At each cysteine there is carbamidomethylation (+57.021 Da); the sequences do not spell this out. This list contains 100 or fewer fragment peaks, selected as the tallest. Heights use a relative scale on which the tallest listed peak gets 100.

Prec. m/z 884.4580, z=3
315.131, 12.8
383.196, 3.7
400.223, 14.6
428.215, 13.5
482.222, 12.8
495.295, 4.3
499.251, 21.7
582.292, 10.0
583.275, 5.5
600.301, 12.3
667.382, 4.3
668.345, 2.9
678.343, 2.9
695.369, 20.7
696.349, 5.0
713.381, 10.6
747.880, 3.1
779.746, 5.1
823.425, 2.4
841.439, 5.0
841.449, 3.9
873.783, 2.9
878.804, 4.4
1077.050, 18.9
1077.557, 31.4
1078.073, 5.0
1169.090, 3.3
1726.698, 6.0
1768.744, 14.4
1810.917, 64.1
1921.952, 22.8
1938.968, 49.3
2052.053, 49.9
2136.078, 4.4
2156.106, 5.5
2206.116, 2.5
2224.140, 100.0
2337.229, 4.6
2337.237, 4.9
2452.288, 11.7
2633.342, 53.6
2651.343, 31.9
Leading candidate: AENIATIQPLITW[Dioxidation]VDTEHNAVQR
Certainty: long shot
Other possibilities: none close
Fragment annotation: b3 315.131; b4 428.215; b5-NH3 482.222; b5 499.251; b6-H2O 582.292; b6-NH3 583.275; b6 600.301; b7-H2O 695.369; b7-NH3 696.349; b7 713.381; y20³⁺ 779.746; b8-H2O 823.425; b8 841.439; y18²⁺ 1077.050; y18²⁺ iso1 1077.557; y15 1810.917; y16-NH3 1921.952; y16 1938.968; y17 2052.053; y18-NH3 2136.078; y19-H2O 2206.116; y19 2224.140; y20 2337.229; prec 2651.343

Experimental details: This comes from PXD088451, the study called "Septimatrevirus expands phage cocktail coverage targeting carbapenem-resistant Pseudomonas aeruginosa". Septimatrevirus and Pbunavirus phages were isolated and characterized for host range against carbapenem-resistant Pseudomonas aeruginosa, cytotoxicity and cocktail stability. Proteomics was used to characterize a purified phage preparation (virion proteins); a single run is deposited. Digestion enzyme: trypsin. Instrument = timsTOF HT.